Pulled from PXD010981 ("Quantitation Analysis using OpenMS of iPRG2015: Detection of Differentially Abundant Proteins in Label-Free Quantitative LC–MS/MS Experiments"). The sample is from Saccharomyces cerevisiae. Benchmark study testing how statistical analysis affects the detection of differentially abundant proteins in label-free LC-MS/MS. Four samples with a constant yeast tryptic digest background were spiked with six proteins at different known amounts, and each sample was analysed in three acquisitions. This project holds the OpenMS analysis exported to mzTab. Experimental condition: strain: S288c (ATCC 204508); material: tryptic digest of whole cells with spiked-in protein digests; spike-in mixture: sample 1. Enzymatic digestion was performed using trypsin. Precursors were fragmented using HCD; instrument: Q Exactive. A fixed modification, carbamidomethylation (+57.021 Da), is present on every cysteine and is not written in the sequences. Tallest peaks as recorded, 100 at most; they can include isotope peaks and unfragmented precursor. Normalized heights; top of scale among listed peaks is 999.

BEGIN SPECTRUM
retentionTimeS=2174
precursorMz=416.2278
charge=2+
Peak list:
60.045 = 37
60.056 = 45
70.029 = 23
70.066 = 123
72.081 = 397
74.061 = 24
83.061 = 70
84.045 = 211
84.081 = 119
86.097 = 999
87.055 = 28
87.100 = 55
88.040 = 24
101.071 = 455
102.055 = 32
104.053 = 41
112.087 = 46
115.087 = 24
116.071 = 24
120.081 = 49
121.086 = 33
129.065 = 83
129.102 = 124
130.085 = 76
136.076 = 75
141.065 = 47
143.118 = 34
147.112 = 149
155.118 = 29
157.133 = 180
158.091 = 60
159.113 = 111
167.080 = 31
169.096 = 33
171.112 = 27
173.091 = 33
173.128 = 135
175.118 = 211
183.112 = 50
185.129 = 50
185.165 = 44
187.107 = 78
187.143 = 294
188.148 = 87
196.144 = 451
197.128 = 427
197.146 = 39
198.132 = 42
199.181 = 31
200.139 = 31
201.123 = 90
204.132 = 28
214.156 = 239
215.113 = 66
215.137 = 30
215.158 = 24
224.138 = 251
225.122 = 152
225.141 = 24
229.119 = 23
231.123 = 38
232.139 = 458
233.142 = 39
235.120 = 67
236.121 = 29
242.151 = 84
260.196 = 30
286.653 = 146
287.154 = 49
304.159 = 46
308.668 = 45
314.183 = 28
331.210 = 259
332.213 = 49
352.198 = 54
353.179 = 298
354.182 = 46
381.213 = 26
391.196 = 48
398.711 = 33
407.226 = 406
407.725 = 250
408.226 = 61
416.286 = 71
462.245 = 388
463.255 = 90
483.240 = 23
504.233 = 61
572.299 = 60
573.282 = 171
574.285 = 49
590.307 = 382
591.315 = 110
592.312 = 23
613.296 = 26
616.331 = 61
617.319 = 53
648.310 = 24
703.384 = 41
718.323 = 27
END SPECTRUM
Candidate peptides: {"QLQMVGR": 0.99}
Modifications: none
Formula: C34H62N12O10S
Calculated monoisotopic mass: 830.4433 Da
Precursor mass error: -2.7 ppm
Share of listed intensity explained: 58%
Protein's organism: Saccharomyces cerevisiae
Precursor neutral mass: 830.441 Da
Ions assigned:
- immonium L/I, 86.097
- y2, 232.139
- a1, 101.071
- parent-H2O^2+, 407.226
- immonium V, 72.081
- y4, 462.245
- y5, 590.307
- b3-NH3, 353.179
- y3, 331.210
- b2-H2O, 224.138
- parent-H2O^2+ iso1, 407.725
- a2, 214.156
- immonium Q-NH3, 84.045
- y1, 175.118
- y5-NH3, 573.282
- b2-NH3, 225.122
- y5 iso1, 591.315
- b2, 242.151
- y2-NH3, 215.113
- parent-H2O^2+ iso2, 408.226
- y1-NH3, 158.091
- immonium L/I iso1, 87.100
- y6^2+, 352.198
- y3 iso1, 332.213
- y5-NH3 iso1, 574.285
- b3-NH3 iso1, 354.182
- immonium R-NH3, 112.087
- y6, 703.384
- immonium M, 104.053
- y2 iso1, 233.142
- y3-NH3, 314.183
- a2 iso1, 215.158
- b2-H2O iso1, 225.141
- b4-H2O, 483.240